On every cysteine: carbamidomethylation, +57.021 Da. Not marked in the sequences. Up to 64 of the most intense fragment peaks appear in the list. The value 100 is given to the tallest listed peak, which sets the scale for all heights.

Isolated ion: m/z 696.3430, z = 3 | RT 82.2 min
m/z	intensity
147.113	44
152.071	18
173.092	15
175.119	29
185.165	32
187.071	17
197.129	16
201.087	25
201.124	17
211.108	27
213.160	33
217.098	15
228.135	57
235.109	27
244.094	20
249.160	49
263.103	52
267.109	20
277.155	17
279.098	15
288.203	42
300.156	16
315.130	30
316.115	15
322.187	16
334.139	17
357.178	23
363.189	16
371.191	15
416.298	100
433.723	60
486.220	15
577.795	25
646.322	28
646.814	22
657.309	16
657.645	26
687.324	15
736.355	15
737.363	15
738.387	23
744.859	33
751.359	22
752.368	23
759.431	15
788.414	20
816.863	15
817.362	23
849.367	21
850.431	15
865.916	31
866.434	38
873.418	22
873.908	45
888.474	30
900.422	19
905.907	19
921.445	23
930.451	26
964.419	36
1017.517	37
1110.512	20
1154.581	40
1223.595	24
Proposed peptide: VQELEHQLEDARFETDK [secure]
Modified residues: none | Elemental formula: C89H139N25O33 | Monoisotopic mass: 2085.9967 Da | Mass error: +5.0 ppm | Explained intensity: 31% | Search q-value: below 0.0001 | Taxon: Caenorhabditis elegans | Measured neutral mass: 2086.007 Da | Order not shown by the fragments: V1-Q2, L4-E5, E9-D10, R12-E14, T15-D16
Peak annotations: y1 at 147.113; y3-H2O++ at 173.092; b2-NH3 at 211.108; b2 at 228.135; int(EDA) at 316.115; b3 at 357.178; y3 at 363.189; int(QEL) at 371.191; y7++ at 433.723; int(QLED) at 486.220; b11++ at 646.814; b6 at 736.355; y12++ at 744.859; y14++ at 865.916; y7 at 866.434; y15-H2O++ at 921.445; y15++ at 930.451; y9 at 1110.512; y10 at 1223.595

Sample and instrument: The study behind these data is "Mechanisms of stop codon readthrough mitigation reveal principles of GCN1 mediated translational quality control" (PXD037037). The study covers Caenorhabditis elegans and Homo sapiens. Cleaved with trypsin. Fragmentation by HCD; spectra measured on Q Exactive HF.